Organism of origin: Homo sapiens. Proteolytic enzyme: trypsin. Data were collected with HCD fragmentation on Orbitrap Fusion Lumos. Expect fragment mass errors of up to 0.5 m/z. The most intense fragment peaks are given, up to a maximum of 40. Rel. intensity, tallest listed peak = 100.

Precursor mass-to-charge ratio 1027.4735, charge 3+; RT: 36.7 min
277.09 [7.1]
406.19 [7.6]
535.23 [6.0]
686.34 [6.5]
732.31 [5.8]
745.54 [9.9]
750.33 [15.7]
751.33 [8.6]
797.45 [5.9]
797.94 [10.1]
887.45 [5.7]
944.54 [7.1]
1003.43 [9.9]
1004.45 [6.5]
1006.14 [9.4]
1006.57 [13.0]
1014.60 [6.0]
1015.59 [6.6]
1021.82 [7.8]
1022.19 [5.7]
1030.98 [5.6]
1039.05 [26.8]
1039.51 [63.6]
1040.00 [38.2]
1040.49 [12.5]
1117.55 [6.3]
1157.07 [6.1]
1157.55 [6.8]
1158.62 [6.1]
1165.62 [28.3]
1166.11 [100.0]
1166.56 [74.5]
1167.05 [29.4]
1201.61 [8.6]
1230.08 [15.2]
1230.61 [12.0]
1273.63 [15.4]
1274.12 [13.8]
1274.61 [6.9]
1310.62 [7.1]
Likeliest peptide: M(ox)EEESGAPGVPSGN(deam)GAPGPKGEGERPAQNEK
P(correct): 30%
Other possibilities: M(ox)EEESGAPGVPSGNGAPGPKGEGERPAQNEK as its M+1 isotope (5%)
Measured neutral mass: 3079.399 Da
Assigned peaks (top candidate): 1166.11 y24++, 1039.51 y21++, 750.33 b7, 1230.08 y26++, 1003.43 b10, 745.54 y23+++, 1201.61 y25++, 751.33 b7 iso1, 1021.82 prec-H2O+++, 406.19 b3, 277.09 b2, 1157.55 y10, 686.34 y6, 1004.45 b10 iso1, 1117.55 y23++, 1158.62 y10 iso1, 1157.07 y24-H2O++, 535.23 b4, 797.45 y15++, 732.31 b7-H2O